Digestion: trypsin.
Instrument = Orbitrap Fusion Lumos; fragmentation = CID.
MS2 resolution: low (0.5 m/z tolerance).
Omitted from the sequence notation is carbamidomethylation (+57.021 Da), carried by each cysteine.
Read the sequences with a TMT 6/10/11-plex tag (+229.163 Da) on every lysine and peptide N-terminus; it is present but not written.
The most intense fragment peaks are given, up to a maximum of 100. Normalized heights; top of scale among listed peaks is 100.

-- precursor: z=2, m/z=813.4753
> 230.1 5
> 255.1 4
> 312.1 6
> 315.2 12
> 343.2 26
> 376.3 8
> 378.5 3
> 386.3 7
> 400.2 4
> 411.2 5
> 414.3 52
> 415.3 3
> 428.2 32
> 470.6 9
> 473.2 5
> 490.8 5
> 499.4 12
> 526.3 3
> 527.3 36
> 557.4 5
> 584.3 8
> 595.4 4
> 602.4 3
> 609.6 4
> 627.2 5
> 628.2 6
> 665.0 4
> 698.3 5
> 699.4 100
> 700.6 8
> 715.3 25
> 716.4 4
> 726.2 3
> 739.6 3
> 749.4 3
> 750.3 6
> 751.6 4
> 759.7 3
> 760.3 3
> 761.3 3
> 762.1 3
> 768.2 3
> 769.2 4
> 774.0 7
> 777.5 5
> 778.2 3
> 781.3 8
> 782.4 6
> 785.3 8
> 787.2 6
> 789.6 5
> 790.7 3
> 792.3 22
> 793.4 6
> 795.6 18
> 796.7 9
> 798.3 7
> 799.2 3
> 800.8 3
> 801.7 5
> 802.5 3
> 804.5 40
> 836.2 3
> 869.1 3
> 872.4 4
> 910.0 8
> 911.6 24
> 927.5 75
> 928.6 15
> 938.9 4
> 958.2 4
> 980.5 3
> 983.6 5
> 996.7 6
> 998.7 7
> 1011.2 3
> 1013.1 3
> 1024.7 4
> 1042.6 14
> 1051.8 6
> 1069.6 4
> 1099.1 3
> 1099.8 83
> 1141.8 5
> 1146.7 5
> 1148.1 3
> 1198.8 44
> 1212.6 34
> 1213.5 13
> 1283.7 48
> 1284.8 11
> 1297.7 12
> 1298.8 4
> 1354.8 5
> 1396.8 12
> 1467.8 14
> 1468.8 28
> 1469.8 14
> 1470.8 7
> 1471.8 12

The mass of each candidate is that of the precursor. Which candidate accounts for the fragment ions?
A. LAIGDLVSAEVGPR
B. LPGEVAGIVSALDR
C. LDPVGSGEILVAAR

Candidate A.

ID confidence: 0.99
Explained peaks:
m/z 312.1: y3-NH3
m/z 315.2: a1
m/z 343.2: b1
m/z 386.3: a2
m/z 411.2: y4-NH3
m/z 414.3: b2
m/z 415.3: b2 13C
m/z 428.2: y4
m/z 499.4: a3
m/z 527.3: b3
m/z 557.4: y5
m/z 584.3: b4
m/z 628.2: y6
m/z 699.4: b5
m/z 715.3: y7
m/z 716.4: y7 13C
m/z 804.5: parent-H2O++
m/z 911.6: b7
m/z 927.5: y9
m/z 928.6: y9 13C
m/z 980.5: b8-H2O
m/z 998.7: b8
m/z 1042.6: y10
m/z 1069.6: b9
m/z 1198.8: b10
m/z 1212.6: y12
m/z 1213.5: y12 13C
m/z 1283.7: y13
m/z 1284.8: y13 13C
m/z 1297.7: b11
m/z 1298.8: b11 13C
m/z 1354.8: b12